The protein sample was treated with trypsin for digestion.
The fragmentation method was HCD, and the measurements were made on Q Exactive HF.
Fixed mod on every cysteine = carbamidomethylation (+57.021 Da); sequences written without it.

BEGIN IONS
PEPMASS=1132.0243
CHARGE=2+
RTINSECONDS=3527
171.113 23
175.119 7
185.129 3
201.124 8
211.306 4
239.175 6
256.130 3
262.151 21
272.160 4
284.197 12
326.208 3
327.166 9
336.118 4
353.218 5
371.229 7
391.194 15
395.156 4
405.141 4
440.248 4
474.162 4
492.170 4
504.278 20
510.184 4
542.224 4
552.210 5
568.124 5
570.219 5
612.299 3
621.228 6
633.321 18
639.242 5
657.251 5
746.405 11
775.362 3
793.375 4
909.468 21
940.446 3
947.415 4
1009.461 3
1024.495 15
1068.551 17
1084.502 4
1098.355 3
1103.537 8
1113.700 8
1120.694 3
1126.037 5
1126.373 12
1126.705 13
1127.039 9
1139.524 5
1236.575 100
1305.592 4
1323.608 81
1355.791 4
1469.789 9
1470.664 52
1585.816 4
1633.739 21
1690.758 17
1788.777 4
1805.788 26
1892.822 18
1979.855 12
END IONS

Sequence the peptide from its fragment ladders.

The precursor's neutral mass is 2262.034 Da, given m/z 1132.0243 and charge 2+.

From the C-terminus, the y series, with water plus one proton (19.018) as its origin:
y1 175.119: +156.101 = R
y2 262.151: +87.032 = S
y3 391.194: +129.043 = E
y4 504.278: +113.084 = L/I
y5 633.321: +129.043 = E
y6 746.405: +113.084 = L/I
y7 909.468: +163.063 = Y
y8 1024.495: +115.027 = D
y9 1139.524: +115.029 = D
y10 1236.575: +97.051 = P
y11 1323.608: +87.033 = S
y12 1470.664: +147.056 = F
y13 1633.739: +163.075 = Y
y14 1690.758: +57.019 = G
y15 1805.788: +115.030 = tentatively D
y16 1892.822: +87.034 = S
y17 1979.855: +87.033 = S
From the last y ion up to MH+: 283.19 = a stretch of undetermined residues

Start at 1.007 (a proton) and follow the b series from the N-terminus:
b2 171.113: +170.106 = possibly A + V, or G + L/I
b3 284.197: +113.084 = L/I
b4 371.229: +87.032 = S
b 793.375: +422.146 = a stretch of undetermined residues
b 940.446: +147.071 = F

These steps get as far as (170.106 Da)LSS(115.030 Da)GYFSPDDYLELESR, leaving the gaps open. Read L as L or I.

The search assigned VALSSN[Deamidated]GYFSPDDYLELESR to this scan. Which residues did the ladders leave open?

VA accounts for the 170.106 gap (calc. 170.106).
N[Deamidated] accounts for the 115.030 gap (calc. 115.027).
Its calculated mass is 2262.033 Da, and the precursor gives 2262.034.

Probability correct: 99%
Ions assigned: b2 = 171.113, y1 = 175.119, int AL = 185.129, int LS = 201.124, y2 = 262.151, int ALS = 272.160, b3 = 284.197, int N[Deamidated]GY = 336.118, b4-H2O = 353.218, b4 = 371.229, y3 = 391.194, b5-H2O = 440.248, y4 = 504.278, b7-H2O = 612.299, y5 = 633.321, y6 = 746.405, b8-H2O = 775.362, b8 = 793.375, y7 = 909.468, b9 = 940.446, b10-H2O = 1009.461, y8 = 1024.495, y9 = 1139.524, y10 = 1236.575, y11-H2O = 1305.592, y11 = 1323.608, y12 = 1470.664, y13 = 1633.739, y14 = 1690.758, y15-NH3 = 1788.777, y15 = 1805.788, y16 = 1892.822, y17 = 1979.855